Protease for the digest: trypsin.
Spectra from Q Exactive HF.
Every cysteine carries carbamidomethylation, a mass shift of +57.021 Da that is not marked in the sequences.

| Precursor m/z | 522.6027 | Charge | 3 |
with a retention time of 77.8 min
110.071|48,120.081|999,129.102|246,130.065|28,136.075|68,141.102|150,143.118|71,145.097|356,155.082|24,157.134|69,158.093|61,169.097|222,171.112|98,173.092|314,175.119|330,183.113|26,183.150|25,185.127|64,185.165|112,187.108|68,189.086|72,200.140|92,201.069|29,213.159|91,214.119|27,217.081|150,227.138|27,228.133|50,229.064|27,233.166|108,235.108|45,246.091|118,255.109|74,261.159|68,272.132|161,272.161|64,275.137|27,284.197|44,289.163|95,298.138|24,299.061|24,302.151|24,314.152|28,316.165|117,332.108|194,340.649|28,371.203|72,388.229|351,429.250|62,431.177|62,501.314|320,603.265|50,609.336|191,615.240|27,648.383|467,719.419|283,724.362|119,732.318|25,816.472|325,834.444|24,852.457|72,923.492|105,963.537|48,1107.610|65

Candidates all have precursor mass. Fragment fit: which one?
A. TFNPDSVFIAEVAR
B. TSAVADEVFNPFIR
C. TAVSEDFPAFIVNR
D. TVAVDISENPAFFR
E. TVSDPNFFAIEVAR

Best fit: C

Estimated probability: 99%
Identified fragments: {"120.081": "imm. F", "141.102": "int PA-CO", "143.118": "int AV-CO", "145.097": "a2", "155.082": "b2-H2O", "158.093": "y1-NH3", "169.097": "int PA", "171.112": "int AV", "173.092": "b2", "175.119": "y1", "185.165": "int IV-CO", "187.108": "int VS", "189.086": "int SE-CO", "213.159": "int IV", "214.119": "int VN", "217.081": "int SE", "233.166": "int FI-CO", "261.159": "int FI", "272.132": "y2-NH3", "272.161": "b3", "289.163": "y2", "316.165": "int FPA", "332.108": "int SED", "371.203": "y3-NH3", "388.229": "y3", "429.250": "int PAFI", "431.177": "int VSED", "501.314": "y4", "603.265": "b6", "648.383": "y5", "719.419": "y6", "724.362": "y13-NH3++", "732.318": "b7-H2O", "816.472": "y7", "963.537": "y8"}